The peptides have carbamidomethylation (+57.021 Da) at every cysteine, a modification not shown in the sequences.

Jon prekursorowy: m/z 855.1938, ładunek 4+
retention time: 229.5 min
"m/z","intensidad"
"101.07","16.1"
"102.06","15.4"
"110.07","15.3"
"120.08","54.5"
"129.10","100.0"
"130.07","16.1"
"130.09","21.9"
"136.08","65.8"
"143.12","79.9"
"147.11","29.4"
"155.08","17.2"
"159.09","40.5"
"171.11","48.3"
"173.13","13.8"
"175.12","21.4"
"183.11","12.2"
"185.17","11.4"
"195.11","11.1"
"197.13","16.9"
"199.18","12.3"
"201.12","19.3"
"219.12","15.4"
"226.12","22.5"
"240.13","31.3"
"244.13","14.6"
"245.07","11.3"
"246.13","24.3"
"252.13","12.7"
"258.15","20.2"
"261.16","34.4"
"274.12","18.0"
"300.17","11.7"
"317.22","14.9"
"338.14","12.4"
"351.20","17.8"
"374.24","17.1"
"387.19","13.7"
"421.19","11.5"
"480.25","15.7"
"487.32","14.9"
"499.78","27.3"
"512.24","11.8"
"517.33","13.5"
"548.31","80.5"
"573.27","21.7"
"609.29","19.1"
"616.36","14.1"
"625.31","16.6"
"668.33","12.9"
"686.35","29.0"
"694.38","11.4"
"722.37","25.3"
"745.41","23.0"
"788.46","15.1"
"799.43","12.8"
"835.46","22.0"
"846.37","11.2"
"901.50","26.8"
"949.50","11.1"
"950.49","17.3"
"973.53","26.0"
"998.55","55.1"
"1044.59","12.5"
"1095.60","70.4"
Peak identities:
ion	m/z
Imm-Q	101.07
Imm-E	102.06
y1-H2O	129.10
y1-NH3	130.09
Imm-Y	136.08
a2	143.12
y1	147.11
internal PG	155.08
Imm-W	159.09
b2	171.11
internal PP	195.11
internal EK-H2O	240.13
y2-NH3	244.13
internal DE	245.07
internal PPG	252.13
internal EK	258.15
y2	261.16
y5-NH3++	300.17
internal PPGV	351.20
y3	374.24
internal EKE	387.19
internal PPGVE	480.25
y4	487.32
y9++	499.78
internal PGVEE	512.24
y10++	548.31
internal WEKE	573.27
internal PPGVEE	609.29
y6	745.41
y8	901.50
y9	998.55
y10	1095.60
Candidate peptides:
#1 AVIGSTYM[Oxidation]LTQDEVLWEKELPPGVEELLNK: 90%
Mods: oxidation on M8; Chemical formula: C154H245N35O50S; Monoisotopic mass: 3416.7425 Da; Mass error: +1.0 ppm; Matched intensity: 64%; Backbone bonds with an ion: 9 of 29; Taxon: Homo sapiens

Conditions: The material is from Homo sapiens. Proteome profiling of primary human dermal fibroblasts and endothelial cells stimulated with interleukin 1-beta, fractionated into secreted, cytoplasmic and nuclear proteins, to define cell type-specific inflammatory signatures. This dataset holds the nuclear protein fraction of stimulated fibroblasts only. Conditions of this sample: material: fibroblast cells; treatment: interleukin 1-beta; extract: nuclear protein fraction; method: data-dependent LC-MS/MS, Q Exactive, label-free. Protein cleavage by trypsin. The fragmentation method was HCD.